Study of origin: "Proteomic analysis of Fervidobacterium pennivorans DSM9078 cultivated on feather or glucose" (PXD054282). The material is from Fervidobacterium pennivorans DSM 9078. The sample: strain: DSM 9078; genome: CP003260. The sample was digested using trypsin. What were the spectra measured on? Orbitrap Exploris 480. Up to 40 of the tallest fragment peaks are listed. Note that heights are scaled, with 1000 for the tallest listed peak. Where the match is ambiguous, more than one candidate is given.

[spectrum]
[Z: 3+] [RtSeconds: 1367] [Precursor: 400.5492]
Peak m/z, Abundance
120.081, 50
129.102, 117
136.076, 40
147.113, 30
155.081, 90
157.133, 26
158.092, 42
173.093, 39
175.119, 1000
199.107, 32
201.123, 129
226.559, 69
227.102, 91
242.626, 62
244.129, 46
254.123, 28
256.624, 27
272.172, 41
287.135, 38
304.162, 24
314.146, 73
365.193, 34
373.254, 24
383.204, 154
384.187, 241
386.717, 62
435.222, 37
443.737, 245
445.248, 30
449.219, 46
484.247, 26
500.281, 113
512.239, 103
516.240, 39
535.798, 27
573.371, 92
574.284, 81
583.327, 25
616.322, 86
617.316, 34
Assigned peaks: {"175.12": "y1 +R", "616.32": "y6", "386.72": "y7++ +R", "443.74": "y8++ +N", "500.28": "y9++ +L", "535.80": "y10++ +A", "158.09": "y1-NH3", "435.22": "y8-NH3++", "173.09": "a2", "155.08": "internal-PG"}
Best match: EALNRPGGVMR, very strong
Modified residues: none
Molecular formula: C49H86N18O15S
Calculated monoisotopic mass: 1198.6241 Da
Mass error: +1.4 ppm
Share of listed intensity explained: 48%
Protein match: NADPH-dependent glutamate synthase beta chain-like oxidoreductase (Ferpe_2010, H9UEW4)
Location: 331-341
Organism: Fervidobacterium pennivorans
Neutral mass: 1198.626 Da
Residues the ladder does not order: P6-M10